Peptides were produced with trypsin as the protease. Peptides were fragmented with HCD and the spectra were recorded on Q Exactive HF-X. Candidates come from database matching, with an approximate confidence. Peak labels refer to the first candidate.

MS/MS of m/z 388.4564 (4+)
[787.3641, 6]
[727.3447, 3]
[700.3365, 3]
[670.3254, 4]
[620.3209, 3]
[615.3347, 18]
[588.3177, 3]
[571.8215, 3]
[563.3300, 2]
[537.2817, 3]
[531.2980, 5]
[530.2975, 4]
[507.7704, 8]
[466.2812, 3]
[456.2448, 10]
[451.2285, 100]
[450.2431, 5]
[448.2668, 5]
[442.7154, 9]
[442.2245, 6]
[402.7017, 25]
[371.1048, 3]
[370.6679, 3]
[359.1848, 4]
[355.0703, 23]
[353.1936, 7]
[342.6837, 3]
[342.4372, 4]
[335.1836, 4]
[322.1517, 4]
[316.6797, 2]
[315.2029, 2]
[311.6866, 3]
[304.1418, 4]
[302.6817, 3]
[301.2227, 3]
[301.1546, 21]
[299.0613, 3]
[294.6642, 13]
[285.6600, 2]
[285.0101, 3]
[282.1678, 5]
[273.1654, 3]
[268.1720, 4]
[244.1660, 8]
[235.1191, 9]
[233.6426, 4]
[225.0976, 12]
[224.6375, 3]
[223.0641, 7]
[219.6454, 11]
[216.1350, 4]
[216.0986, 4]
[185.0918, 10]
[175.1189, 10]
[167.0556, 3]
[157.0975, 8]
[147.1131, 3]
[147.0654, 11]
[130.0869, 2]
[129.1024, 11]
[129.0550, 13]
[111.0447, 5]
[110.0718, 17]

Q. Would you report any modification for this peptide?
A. The answer is no.

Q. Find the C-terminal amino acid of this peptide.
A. R, arginine.

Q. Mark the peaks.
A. y(1) 175.1189, y(4) 588.3177, y(4)(2+) 294.6642, y(5)(2+) 359.1848, y(6)(2+) 402.7017, y(7)(2+) 451.2285, y(7)(3+) 301.1546, y(8)(2+) 507.7704, y(9)(2+) 571.8215, y(10)(2+) 615.3347, y(11)(3+) 456.2448, y(11)(4+) 342.4372, b(2) 185.0918, b(3) 322.1517, b(5) 537.2817, y(4)-H2O(2+) 285.6600, y(5)-NH3 700.3365, y(6)-NH3 787.3641, y(7)-H2O(2+) 442.2245, y(7)-NH3(2+) 442.7154, b(3)-H2O 304.1418, b(6)-H2O(2+) 316.6797, a(2) 157.0975, internal SK 216.1350, internal HS 225.0976, internal PH 235.1191, internal HSK-H2O 335.1836, internal HSK 353.1936, internal PHSK 450.2431, internal HSKL 466.2812, internal PHSKL 563.3300, imm. H 110.0718

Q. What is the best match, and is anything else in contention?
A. SPHSKLPSEQRER - 99%